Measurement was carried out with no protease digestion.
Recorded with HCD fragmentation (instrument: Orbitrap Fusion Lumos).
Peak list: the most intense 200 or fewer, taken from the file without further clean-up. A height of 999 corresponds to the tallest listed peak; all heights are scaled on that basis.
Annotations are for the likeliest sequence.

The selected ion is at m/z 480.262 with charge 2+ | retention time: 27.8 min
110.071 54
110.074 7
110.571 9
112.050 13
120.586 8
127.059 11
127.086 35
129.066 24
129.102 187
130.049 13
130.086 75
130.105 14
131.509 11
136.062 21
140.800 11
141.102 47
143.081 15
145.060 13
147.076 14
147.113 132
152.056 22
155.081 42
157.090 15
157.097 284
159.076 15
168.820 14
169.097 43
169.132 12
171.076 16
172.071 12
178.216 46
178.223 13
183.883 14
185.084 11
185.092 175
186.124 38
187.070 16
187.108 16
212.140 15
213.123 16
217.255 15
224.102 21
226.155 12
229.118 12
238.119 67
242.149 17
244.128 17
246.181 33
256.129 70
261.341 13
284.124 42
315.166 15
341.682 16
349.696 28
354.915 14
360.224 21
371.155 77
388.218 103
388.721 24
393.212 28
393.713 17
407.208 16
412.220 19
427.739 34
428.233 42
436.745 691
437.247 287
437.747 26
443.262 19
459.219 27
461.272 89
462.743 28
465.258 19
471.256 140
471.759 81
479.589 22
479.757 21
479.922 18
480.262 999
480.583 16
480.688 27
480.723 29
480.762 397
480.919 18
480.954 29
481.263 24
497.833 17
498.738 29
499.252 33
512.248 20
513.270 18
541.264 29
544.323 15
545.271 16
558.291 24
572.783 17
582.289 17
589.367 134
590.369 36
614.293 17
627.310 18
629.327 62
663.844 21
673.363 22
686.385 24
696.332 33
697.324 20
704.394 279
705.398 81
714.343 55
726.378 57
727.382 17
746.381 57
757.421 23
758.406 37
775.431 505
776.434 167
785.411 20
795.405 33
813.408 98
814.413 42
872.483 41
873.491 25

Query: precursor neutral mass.
First m/z − 1.00728, then × 2: 958.509 Da.

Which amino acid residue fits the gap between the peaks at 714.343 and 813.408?
Peak-to-peak difference 99.065; matches valine (V), residue mass 99.068.

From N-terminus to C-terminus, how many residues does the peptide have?
It contains 9 residues.

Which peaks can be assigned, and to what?
y1+ 147.113
y2+ 246.181
y3+ 360.224
y4+ 461.272
y5+ 589.367
y6+ 704.394
y7+ 775.431
y7++ 388.218
y8+ 872.483
y8++ 436.745
b2+ 185.092
b3+ 256.129
b4+ 371.155
b5+ 499.252
b7+ 714.343
b8+ 813.408
b8++ 407.208
y1-H2O+ 129.102
y1-NH3+ 130.086
y4-H2O+ 443.262
y6-H2O+ 686.385
y7-H2O+ 757.421
y7-NH3+ 758.406
y8-H2O++ 427.739
y8-NH3++ 428.233
b3-H2O+ 238.119
b6-H2O+ 582.289
b7-H2O+ 696.332
b8-H2O+ 795.405
a2+ 157.097
a8+ 785.411
p-H2O++ 471.256
p++ 480.262
int PA-CO 141.102
int AD-CO 159.076
int PA 169.097
int AD 187.070
int DK 244.128
int PAD 284.124
int ADK 315.166
int PADK 412.220
int DKTN 459.219
int PADKT 513.270
int PADKTN 627.310
y1-H2O+ isotope 130.105
y7++ isotope 388.721
y8++ isotope 437.247
y8++ 2nd isotope 437.747
p-H2O++ isotope 471.759
y5+ isotope 590.369
y6+ isotope 705.398
y7+ isotope 776.434
b8+ isotope 814.413
y8+ isotope 873.491

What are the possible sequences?
SPADKTNVK (confidence 99%)